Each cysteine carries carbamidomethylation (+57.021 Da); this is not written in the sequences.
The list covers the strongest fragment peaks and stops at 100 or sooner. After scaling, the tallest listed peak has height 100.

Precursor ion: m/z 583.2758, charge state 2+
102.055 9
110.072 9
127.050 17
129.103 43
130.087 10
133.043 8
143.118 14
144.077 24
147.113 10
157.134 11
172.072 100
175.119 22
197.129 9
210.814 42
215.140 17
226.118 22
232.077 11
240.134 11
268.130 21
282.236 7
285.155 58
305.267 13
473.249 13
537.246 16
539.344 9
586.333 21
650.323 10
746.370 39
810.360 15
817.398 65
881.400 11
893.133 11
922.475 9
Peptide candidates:
* NGLACLTNM[Oxidation]R	99%
Mods: oxidation on M9
Error: -0.8 ppm
Source protein: Succinate dehydrogenase iron-sulfur subunit (sdhB, Q0K8G0)
Position in protein: 70-79
Measured neutral mass: 1164.537 Da
Residues the ladder does not order: N1-G2, T7-M9
Annotated peaks:
175.119	y1
537.246	y4
650.323	y5
810.360	y6
881.400	y7
172.072	b2
285.155	b3
473.249	y4-CH4SO
586.333	y5-CH4SO
817.398	y7-CH4SO
268.130	b3-NH3
144.077	a2
133.043	immonium C(cam)

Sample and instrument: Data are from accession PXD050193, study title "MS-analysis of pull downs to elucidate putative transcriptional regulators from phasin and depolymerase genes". The sample material stems from Cupriavidus necator H16. The sample: strain: Re2058/pCB113 (derived from H16); material: promoter pull-down eluate from crude protein extract; medium: mineral salts medium with canola oil and urea; treatment: promoter DNA pull-down. The proteins had been digested by trypsin. Which instrument? Q Exactive HF. Fragments with a clear isotope pattern were recalculated as singly charged ions.